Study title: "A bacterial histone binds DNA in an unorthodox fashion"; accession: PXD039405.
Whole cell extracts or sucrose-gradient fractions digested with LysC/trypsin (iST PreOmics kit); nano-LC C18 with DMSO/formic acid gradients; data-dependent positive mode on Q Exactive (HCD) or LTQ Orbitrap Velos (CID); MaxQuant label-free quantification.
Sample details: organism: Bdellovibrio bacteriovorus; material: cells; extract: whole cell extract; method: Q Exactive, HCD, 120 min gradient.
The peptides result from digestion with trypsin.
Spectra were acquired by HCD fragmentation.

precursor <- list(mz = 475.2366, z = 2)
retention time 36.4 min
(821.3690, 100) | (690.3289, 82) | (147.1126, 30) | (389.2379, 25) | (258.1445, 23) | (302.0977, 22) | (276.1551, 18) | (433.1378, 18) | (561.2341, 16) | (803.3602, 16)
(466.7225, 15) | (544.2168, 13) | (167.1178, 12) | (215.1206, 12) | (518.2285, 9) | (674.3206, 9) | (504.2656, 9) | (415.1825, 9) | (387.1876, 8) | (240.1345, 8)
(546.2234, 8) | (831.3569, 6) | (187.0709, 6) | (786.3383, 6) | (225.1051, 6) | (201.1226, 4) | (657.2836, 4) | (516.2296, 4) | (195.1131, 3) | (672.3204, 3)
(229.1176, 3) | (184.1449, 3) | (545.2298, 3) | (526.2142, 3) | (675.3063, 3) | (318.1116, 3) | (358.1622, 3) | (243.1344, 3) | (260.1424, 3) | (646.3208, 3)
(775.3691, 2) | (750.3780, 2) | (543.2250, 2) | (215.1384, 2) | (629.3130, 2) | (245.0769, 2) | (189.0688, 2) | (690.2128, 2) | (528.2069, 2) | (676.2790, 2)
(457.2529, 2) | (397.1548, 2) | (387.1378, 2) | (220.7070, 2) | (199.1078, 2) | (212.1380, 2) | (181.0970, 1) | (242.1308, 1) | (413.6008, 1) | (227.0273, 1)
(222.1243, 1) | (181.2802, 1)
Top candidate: KMGEDLEK
Estimated probability: 0.99
Calculated monoisotopic mass: 948.4586 Da
Precursor error: +0.0 ppm
Intensity explained: 78%
Bonds covered: 6 of 7
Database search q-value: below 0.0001
Neutral mass: 948.459 Da
Assignments:
- y1 +K, 147.1126
- y2 +E, 276.1551
- y3 +L, 389.2379
- y4 +D, 504.2656
- y6 +GE, 690.3289
- y7 +M, 821.3690
- b2 +KM, 260.1424
- b5 +GED, 561.2341
- b6 +L, 674.3206
- b7 +E, 803.3602
- y2-H2O, 258.1445
- y6-H2O, 672.3204
- b2-H2O, 242.1308
- b5-H2O, 543.2250
- b6-NH3, 657.2836
- b7-NH3, 786.3383
- a6, 646.3208
- a7, 775.3691
- p-NH3++, 466.7225
- internal GE, 187.0709
- internal MG, 189.0688
- internal DL-CO, 201.1226
- internal LE-CO, 215.1384
- internal DL, 229.1176
- internal LE, 243.1344
- internal ED, 245.0769
- internal GED, 302.0977
- internal MGE, 318.1116
- internal EDL, 358.1622
- internal GEDL, 415.1825
- internal MGED, 433.1378